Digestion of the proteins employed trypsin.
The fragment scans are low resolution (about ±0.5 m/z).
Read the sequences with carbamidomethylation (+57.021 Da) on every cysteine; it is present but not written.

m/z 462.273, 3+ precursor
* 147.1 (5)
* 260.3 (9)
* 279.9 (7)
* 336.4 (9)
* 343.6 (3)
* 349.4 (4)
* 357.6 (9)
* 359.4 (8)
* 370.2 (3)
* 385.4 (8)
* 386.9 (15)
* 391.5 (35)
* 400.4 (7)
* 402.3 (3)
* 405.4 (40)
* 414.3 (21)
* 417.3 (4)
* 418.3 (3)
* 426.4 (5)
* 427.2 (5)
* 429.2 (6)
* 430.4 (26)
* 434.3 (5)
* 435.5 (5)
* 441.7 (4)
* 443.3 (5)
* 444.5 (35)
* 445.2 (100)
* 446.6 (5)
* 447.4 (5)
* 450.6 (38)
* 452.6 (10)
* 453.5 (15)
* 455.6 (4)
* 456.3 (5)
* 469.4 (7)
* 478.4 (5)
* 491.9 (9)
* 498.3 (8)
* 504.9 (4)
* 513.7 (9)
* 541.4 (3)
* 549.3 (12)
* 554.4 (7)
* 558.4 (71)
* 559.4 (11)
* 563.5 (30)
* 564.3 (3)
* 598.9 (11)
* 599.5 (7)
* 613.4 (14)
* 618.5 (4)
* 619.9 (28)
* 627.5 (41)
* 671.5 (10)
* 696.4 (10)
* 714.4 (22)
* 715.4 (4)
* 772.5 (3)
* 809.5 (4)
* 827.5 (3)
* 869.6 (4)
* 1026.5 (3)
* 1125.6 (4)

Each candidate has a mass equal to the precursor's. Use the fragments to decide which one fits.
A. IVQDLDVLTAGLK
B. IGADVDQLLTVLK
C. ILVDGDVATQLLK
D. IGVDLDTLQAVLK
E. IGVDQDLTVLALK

Option D: IGVDLDTLQAVLK.

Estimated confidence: 0.99
Fragment ions: y1 = 147.1 | y2 = 260.3 | y3 = 359.4 | y4 = 430.4 | y5 = 558.4 | y5^2 = 279.9 | y6 = 671.5 | y6^2 = 336.4 | y7 = 772.5 | y7^2 = 386.9 | y8^2 = 444.5 | b4 = 385.4 | b5 = 498.3 | b6 = 613.4 | b7 = 714.4 | b7^2 = 357.6 | b8 = 827.5 | b8^2 = 414.3 | b9^2 = 478.4 | b10 = 1026.5 | b10^2 = 513.7 | b11 = 1125.6 | b11^2 = 563.5 | b12^2 = 619.9 | y5-17 = 541.4 | y9-18^2 = 491.9 | y10-18^2 = 549.3 | y11-18^2 = 598.9 | y12-18^2 = 627.5 | b7-18 = 696.4 | b8-18 = 809.5 | b8-18^2 = 405.4 | b9-18^2 = 469.4 | b10-18^2 = 504.9 | b11-18^2 = 554.4 | y5 M+1 = 559.4 | b7 M+1 = 715.4